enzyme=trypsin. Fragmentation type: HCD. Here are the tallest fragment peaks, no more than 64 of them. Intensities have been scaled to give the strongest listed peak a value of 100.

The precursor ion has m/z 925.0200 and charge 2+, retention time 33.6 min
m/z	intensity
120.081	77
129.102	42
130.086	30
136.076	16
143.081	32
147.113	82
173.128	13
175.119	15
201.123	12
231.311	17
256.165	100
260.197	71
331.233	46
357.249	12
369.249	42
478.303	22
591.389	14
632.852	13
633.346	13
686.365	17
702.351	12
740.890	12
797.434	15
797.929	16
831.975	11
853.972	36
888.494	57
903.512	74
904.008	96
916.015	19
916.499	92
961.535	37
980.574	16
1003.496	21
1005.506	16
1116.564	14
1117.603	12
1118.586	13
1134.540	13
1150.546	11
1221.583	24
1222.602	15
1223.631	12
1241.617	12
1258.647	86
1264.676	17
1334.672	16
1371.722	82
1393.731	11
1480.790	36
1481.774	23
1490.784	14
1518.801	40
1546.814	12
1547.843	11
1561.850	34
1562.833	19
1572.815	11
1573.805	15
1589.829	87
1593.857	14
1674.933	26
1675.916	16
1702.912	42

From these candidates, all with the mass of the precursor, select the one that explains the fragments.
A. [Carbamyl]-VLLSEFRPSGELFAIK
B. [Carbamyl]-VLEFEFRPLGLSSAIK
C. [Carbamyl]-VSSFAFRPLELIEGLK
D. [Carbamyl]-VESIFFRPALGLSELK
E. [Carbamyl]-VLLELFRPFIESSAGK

The answer is A. Number of matched b and y ions: 23 for A, 11 for B, 6 for C, 6 for D and 10 for E.

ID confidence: 99%
Annotation: immonium F (120.081), y1-H2O (129.102), y1-NH3 (130.086), b1 (143.081), y1 (147.113), internal-LS-CO (173.128), internal-LS (201.123), b2 (256.165), y2 (260.197), y3 (331.233), b3 (369.249), y4 (478.303), y5 (591.389), y11²⁺ (632.852), b12²⁺ (686.365), y13²⁺ (740.890), y14²⁺ (797.434), y14²⁺ isotope (797.929), y15²⁺ (853.972), b7 (888.494), prec-H2O²⁺ (916.015), prec-NH3²⁺ (916.499), y9 (961.535), b11-NH3 (1241.617), b11 (1258.647), b12 (1371.722), y12 (1393.731), y13 (1480.790), b13 (1518.801), b14-NH3 (1572.815), b14 (1589.829), y14 (1593.857), b15 (1702.912)